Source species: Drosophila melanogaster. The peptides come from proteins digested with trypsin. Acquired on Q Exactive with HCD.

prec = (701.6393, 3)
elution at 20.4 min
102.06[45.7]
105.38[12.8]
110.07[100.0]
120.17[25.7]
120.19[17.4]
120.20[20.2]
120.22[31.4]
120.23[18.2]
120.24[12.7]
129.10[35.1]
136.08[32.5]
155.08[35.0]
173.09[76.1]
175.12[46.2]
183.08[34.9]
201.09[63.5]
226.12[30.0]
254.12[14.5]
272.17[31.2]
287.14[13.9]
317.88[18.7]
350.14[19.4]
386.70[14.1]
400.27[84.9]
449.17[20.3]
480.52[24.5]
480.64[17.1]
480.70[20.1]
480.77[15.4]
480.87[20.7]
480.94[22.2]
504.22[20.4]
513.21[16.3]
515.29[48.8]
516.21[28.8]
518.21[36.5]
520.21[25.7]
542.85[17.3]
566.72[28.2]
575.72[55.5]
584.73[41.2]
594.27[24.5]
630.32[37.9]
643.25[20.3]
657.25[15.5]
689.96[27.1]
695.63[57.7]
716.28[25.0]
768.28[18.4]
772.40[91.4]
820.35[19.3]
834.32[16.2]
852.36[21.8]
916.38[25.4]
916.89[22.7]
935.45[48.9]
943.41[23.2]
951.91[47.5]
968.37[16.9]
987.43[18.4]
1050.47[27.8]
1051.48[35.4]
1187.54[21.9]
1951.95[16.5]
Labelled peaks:
y(1) +R	175.12
y(2) +P	272.17
y(3) +K	400.27
y(4) +D	515.29
y(5) +D	630.32
y(7) +AA	772.40
y(7)²⁺	386.70
y(8) +Y	935.45
y(9) +D	1050.47
y(10) +H	1187.54
y(10)²⁺	594.27
y(16)²⁺	951.91
y(17)²⁺ +A	987.43
b(2) +EA	201.09
b(8)	916.38
b(10)²⁺ +HD	584.73
y(16)-NH3²⁺	943.41
b(2)-H2O	183.08
b(3)-H2O	254.12
b(9)-H2O²⁺	518.21
b(10)-H2O²⁺	575.72
b(11)-H2O²⁺	657.25
a(1)	102.06
a(2)	173.09
precursor-H2O³⁺	695.63
internal DYA	350.14
internal EDRN[Deamidated]	516.21
immonium H	110.07
immonium Y	136.08
y(9) iso1	1051.48
Possible identities:
- EAAEEDRN[Deamidated]HDYAADDKPR - 0.90
Chemical formula: C85H127N27O36 | Theoretical neutral mass: 2101.8937 Da | Precursor mass error: +1.1 ppm | Bond coverage: 11 of 17 | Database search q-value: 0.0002 | Protein: FACT complex subunit spt16 (dre4, Q8IRG6) | Organism: Drosophila melanogaster | Precursor neutral mass: 2101.896 Da